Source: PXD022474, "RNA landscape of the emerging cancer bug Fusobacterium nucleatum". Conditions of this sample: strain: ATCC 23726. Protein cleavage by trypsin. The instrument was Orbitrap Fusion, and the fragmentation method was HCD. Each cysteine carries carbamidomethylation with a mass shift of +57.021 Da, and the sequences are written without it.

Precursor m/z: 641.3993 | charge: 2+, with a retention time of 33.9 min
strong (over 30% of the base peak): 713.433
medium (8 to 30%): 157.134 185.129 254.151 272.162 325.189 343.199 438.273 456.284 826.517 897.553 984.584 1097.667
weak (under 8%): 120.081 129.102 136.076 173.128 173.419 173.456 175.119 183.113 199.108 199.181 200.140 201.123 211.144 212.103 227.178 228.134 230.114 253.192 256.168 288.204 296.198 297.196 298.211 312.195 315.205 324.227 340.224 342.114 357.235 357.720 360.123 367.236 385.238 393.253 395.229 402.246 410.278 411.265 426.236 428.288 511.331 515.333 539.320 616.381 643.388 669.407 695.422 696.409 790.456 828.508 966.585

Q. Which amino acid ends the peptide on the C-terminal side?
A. R (arginine).

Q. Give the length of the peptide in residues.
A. Length: 12 residues.

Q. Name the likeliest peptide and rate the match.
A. ALLSAIPTINIR
Conf.: 0.99

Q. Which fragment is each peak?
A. {"157.134": "a_2", "173.128": "LS-CO internal", "175.119": "y_1", "183.113": "LS-H2O internal", "185.129": "b_2", "199.108": "PT internal", "199.181": "LL-CO internal", "200.140": "IN-CO internal", "201.123": "LS internal", "211.144": "IP internal", "227.178": "LL internal", "228.134": "IN internal", "254.151": "LSA-H2O internal", "272.162": "LSA internal", "288.204": "y_2", "298.211": "b_3", "367.236": "b_4-H2O", "402.246": "y_3", "426.236": "PTIN internal", "428.288": "a_5", "438.273": "b_5-H2O", "456.284": "b_5", "515.333": "y_4", "539.320": "PTINI internal", "616.381": "y_5", "695.422": "y_6-H2O", "696.409": "y_6-NH3", "713.433": "y_6", "826.517": "y_7", "897.553": "y_8", "966.585": "y_9-H2O", "984.584": "y_9", "1097.667": "y_10"}

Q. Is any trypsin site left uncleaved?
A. Zero missed sites.